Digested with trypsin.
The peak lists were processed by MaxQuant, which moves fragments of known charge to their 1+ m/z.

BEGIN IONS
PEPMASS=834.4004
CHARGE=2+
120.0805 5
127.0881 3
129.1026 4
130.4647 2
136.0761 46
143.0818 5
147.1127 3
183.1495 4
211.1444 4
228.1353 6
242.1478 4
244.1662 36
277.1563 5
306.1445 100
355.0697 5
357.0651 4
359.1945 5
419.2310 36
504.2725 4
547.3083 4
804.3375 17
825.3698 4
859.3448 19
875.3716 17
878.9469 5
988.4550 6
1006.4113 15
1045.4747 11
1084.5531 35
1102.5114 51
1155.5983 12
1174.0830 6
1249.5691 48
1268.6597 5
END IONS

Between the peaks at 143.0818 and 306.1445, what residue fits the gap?
The two peaks differ by 163.0627; this matches tyrosine (Y), residue mass 163.0633.

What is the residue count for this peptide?
Number of residues: 15.

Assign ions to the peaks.
y1 +K (147.1127), y2 +P (244.1662), y3 +D (359.1945), y7 (804.3375), y8 +A (875.3716), y9 +L (988.4550), y10 +G (1045.4747), y11 +G (1102.5114), y12 +F (1249.5691), b1 +[+43.0058]-V (143.0818), b2 +Y (306.1445), b3 +L (419.2310), y1-18 (129.1026), int(GGL) (228.1353), int(GLA) (242.1478), int(YL) (277.1563), imm. F (120.0805), imm. Y (136.0761)

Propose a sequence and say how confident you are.
1. [+43.0058]-VYLFGGLANESDDPK [85%]

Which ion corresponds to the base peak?
Ion b2 is the peak at m/z 306.1445: the first 2 residues (VY), charge 1+.